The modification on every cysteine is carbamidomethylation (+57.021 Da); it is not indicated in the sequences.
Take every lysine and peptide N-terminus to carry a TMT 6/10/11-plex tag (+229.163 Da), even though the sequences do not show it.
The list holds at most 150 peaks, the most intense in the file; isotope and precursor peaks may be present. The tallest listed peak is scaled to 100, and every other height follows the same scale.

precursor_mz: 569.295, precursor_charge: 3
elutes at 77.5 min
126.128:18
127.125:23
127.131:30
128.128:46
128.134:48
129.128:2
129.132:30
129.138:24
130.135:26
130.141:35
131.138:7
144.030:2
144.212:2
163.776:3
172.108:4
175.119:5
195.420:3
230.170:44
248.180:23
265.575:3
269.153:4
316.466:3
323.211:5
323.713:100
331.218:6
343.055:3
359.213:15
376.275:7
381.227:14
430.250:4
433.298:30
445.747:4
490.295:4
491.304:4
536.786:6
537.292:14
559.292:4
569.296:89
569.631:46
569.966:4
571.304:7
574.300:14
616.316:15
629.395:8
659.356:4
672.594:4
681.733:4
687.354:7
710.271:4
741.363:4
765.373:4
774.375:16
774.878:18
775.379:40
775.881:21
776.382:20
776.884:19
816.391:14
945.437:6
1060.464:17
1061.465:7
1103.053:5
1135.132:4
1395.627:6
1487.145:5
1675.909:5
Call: EAEGAEEDGRGK
Match confidence: 0.99
Elemental formula: C64[13C]8H118N18[15N]2O27
Calculated monoisotopic mass: 1704.8684 Da
Explained intensity: 74%
Neutral mass: 1704.863 Da
Residues the ladder does not order: G9-R10
Assignments: 126.13: reporter ion, 127.13: reporter ion, 127.13: reporter ion, 128.13: reporter ion, 128.13: reporter ion, 129.13: reporter ion, 129.13: reporter ion, 129.14: reporter ion, 130.14: reporter ion, 130.14: reporter ion, 131.14: reporter ion, 230.17: intact tag, 323.71: y4 2+, 331.22: a1, 359.21: b1, 376.28: y1, 381.23: y5 2+, 430.25: b2, 433.30: y2, 445.75: y6 2+, 536.79: y8-H2O 2+, 559.29: b3, 569.30: parent 3+, 569.63: parent 3+ M+1, 569.97: parent 3+ M+2, 574.30: y9 2+, 616.32: b4, 629.40: y4-NH3, 659.36: a5, 687.35: b5, 816.39: b6, 945.44: b7, 1060.46: b8, 1061.47: b8 M+1

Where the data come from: Sample species: Homo sapiens. Sample conditions: material: lung tissue; clinical group: never-smoker lung adenocarcinoma without EGFR or ALK alteration; extract: tryptic peptides, high-pH reversed-phase fraction, global proteome; fraction: 22. The protein sample was treated with trypsin for digestion. For these measurements the instrument was Q Exactive and fragmentation was done by HCD.